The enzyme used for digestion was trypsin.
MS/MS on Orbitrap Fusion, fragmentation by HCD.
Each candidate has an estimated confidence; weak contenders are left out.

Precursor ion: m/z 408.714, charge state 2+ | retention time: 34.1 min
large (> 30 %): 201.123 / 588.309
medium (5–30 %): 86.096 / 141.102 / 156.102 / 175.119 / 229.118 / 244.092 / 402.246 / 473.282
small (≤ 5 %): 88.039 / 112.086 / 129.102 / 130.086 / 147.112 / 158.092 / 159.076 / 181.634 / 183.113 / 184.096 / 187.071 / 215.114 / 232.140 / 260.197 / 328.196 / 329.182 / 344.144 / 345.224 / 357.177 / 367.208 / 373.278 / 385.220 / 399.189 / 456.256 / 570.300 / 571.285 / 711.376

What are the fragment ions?
201.123 a2; 588.309 y6; 473.282 y5; 86.096 imm. L/I; 402.246 y4; 229.118 b2; 244.092 internal-DAG; 175.119 y1; 215.114 y2-NH3; 232.140 y2; 344.144 b3; 158.092 y1-NH3; 88.039 a1; 570.300 y6-H2O; 571.285 y6-NH3; 345.224 y3; 159.076 internal-DA-CO; 385.220 y4-NH3; 328.196 y3-NH3; 187.071 internal-DA; 357.177 internal-IDAG; 112.086 imm. R-NH3; 456.256 y5-NH3

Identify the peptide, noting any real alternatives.
1. DIDAGLGR (confidence 99%)

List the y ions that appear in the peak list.
y1, y2, y3, y4, y5 and y6.

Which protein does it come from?
Ribulose bisphosphate carboxylase/oxygenase activase, chloroplastic (At1g73110, A0A5S9WTY3), residues 236 to 243; number of other genes with the same peptide: 2.

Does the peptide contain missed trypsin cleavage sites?
Zero missed sites.

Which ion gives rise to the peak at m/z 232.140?
m/z 232.140 is assigned as y2, that is, the last 2 residues (GR), charge 1+.